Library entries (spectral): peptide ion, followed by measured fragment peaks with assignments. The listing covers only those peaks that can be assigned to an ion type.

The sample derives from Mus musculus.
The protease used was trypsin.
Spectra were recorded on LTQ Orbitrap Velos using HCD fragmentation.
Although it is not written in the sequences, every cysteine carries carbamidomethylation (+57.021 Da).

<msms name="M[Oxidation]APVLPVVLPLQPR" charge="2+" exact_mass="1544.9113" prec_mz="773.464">
<masses>1018.641 175.119 191.085 610.373 219.078 1131.744 822.523 316.134 272.174 1327.838 723.464 158.092</masses>
<heights>999 302 256 212 169 116 115 108 103 97 95 83</heights>
<label>"y9" "y1" "a2" "y5" "b2" "y10" "y7" "b3" "y2" "y12" "y6" "y1-NH3"</label>
</msms>
Assignment confidence: 99%

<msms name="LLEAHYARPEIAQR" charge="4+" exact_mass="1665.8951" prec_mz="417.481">
<masses>552.301 414.223 175.119 470.770 713.387 656.350 215.139 209.103 620.830 199.180 487.301 136.073 243.135 320.133 181.109 374.212 338.146 612.317 923.505 1086.562 158.092 357.197 712.359 372.165</masses>
<heights>999 382 376 351 347 293 256 253 243 214 178 156 155 123 104 98 84 78 77 70 69 67 51 47</heights>
<label>"y9^2" "y10^3" "y1" "y8^2" "y6" "y11^2" "LE-CO internal" "AH internal" "y10^2" "a2" "y4" "immonium Y" "LE internal" "EAH-H2O internal" "AH-CO internal" "y3" "EAH internal" "y10-NH3^2" "y8-NH3" "y9-NH3" "y1-NH3" "y6^2" "y12-NH3^2" "AHY internal"</label>
</msms>
Assignment confidence: 99%

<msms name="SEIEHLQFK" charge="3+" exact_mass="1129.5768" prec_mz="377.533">
<masses>86.097 129.102 110.071 84.081 189.087 120.081 147.112 130.085 294.180 249.097 251.150 336.694 405.214 102.055 267.110 535.332 84.045 217.083 242.149 223.156 404.225 672.370 392.209 422.237 801.437 379.207 101.071 783.419</masses>
<heights>999 396 388 369 367 303 290 203 159 146 124 121 119 118 115 114 113 103 65 61 61 52 50 47 46 39 33 31</heights>
<label>"immonium L/I" "y1-H2O" "immonium H" "immonium K-NH3" "a2" "immonium F" "y1" "y1-NH3" "y2" "EH-H2O internal" "HL internal" "y5^2" "y3-NH3" "immonium E" "EH internal" "y4" "immonium E-H2O" "b2" "LQ internal" "HL-CO internal" "y3-H2O" "y5" "y6-H2O^2" "y3" "y6" "HLQ internal" "immonium Q" "y6-H2O"</label>
</msms>
Assignment confidence: 99%

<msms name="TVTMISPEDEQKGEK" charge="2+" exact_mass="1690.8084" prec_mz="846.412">
<masses>173.128 284.160 302.171 201.123 1059.495 1146.532 233.095 205.100 415.201 129.102 461.271 333.181 718.376 1259.604 572.297 833.401 727.328 147.113 227.103 599.227 530.250 589.327 433.211 471.168 573.769 700.359 1128.521 199.109 130.086</masses>
<heights>999 879 865 779 619 572 444 373 328 318 311 249 215 179 178 175 173 166 165 164 161 136 132 110 94 93 88 87 86</heights>
<label>"a2" "b3-H2O" "b3" "b2" "y9" "y10" "TM internal" "TM-CO internal" "b4-H2O" "y1-H2O" "y4" "y3" "y6" "y11" "y5-NH3" "y7" "PEDEQK internal" "y1" "PE internal" "PEDEQ internal" "y9^2" "y5" "b4" "PEDE internal" "y10^2" "y6-H2O" "y10-H2O" "PE-CO internal" "y1-NH3"</label>
</msms>
Assignment confidence: 99%